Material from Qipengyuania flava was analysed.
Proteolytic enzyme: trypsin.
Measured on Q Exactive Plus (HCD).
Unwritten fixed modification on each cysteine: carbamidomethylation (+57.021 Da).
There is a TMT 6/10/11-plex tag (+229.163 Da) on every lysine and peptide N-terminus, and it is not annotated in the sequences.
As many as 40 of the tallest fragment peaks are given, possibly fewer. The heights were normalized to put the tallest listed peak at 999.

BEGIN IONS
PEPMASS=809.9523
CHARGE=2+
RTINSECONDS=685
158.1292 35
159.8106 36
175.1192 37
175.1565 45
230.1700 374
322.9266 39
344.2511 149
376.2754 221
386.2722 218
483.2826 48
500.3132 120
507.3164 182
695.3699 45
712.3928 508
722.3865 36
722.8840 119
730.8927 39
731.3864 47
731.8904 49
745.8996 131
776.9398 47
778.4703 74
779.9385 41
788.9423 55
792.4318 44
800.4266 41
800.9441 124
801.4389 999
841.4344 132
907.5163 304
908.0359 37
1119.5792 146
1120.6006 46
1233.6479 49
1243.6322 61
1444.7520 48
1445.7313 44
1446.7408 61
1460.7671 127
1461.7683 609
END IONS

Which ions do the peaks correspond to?
p-NH3^2+ (801.4389), b4 (712.3928), tag ion (230.1700), y6 (907.5163), y1 (376.2754), b1 (386.2722), y2 (507.3164), y8 (1119.5792), b5 (841.4344), p-H2O^2+ (800.9441), b2 (500.3132), y5 (778.4703), b9 (1243.6322), y9 (1233.6479), b2-NH3 (483.2826), b4-NH3 (695.3699)

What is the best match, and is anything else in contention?
* RNPDEATVMK (confident)